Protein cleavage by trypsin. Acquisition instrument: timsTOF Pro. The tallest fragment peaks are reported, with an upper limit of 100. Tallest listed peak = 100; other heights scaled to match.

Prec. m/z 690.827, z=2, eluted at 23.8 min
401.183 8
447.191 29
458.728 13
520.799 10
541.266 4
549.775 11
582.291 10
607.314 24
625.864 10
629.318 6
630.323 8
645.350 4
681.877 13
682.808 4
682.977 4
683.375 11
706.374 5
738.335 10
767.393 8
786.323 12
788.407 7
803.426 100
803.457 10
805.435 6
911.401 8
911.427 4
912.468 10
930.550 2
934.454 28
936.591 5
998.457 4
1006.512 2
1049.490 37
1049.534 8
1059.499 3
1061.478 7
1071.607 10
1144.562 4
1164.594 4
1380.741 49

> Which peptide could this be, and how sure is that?
SMLDMPVHSHAR (secure, 99%)

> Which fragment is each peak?
447.19 b4+, 458.73 y8-H2O++, 607.31 y5+, 629.32 int(PVHSHA), 706.37 y6+, 803.43 y7+, 911.40 b8+, 934.45 y8+, 998.46 b9+, 1049.49 y9+, 1144.56 y10-H2O+

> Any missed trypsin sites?
No, none.

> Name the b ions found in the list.
b4, b8 and b9.

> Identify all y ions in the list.
y5, y6, y7, y8 and y9.

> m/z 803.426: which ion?
Assignment for m/z 803.426: y7+, i.e. the last 7 residues (PVHSHAR), charge 1+.